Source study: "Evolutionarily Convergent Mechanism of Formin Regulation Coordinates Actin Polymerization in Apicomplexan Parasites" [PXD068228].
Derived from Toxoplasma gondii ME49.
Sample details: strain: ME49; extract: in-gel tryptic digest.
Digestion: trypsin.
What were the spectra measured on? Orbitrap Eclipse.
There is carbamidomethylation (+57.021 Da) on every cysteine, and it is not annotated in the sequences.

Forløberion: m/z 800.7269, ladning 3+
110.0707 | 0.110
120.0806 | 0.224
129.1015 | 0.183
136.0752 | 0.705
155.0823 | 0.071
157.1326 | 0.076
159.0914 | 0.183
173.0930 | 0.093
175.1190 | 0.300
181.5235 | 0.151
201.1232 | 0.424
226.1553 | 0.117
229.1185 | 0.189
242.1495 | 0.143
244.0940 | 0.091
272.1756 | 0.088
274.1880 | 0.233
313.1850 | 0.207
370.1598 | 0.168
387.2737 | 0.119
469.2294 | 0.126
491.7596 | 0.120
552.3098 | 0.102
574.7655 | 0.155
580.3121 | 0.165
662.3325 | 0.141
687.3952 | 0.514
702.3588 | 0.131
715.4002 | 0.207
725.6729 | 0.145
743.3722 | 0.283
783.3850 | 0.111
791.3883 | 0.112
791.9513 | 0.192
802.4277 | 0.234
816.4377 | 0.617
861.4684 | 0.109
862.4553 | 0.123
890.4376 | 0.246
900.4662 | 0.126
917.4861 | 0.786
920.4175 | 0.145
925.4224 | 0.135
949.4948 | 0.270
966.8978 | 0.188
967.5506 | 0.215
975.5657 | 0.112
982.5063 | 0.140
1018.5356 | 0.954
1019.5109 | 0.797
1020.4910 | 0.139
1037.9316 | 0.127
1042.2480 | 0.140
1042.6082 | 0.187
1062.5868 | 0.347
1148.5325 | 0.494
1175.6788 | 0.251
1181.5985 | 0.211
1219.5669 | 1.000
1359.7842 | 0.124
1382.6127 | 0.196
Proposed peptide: DITLHYFEEAYTTENWLVR 90%
Modifications: none; Molecular formula: C111H158N26O34; Calculated monoisotopic mass: 2399.1434 Da; Precursor error: +6.5 ppm; Intensity explained: 55%
Marked peaks:
imm H	110.07
imm F	120.08
imm Y	136.08
imm W	159.09
y1	175.12
a2	201.12
b2	229.12
internal EN	244.09
y2	274.19
y3	387.27
b9^2	574.77
b5	580.31
y5	687.40
b6	743.37
y6	816.44
b7	890.44
y7-NH3	900.47
y7	917.49
y8	1018.54
b9	1148.53
y9	1181.60
b10	1219.57